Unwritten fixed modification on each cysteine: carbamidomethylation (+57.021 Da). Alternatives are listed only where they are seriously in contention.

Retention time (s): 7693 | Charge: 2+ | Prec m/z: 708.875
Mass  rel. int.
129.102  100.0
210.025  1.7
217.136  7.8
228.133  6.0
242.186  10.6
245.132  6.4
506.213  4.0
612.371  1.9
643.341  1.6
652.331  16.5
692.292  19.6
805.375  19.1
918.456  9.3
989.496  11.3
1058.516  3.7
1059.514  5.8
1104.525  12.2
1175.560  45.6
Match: IKADALLWCNGR [0.99]
Mods: only the fixed ones | Monoisotopic mass: 1415.7344 Da | Share of listed intensity explained: 53% | Backbone bonds with an ion: 8 of 11 | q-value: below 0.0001 | Organism: Pseudomonas putida
Annotation: 242.19 b2, 506.21 y4, 612.37 b6, 652.33 y11++, 692.29 y5, 805.38 y6, 918.46 y7, 989.50 y8, 1104.53 y9, 1175.56 y10

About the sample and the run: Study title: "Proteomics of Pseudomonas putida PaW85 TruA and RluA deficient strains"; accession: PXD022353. Sampled organism(s): Pseudomonas putida KT2440. Cleaved with trypsin. Source instrument: LTQ Orbitrap XL.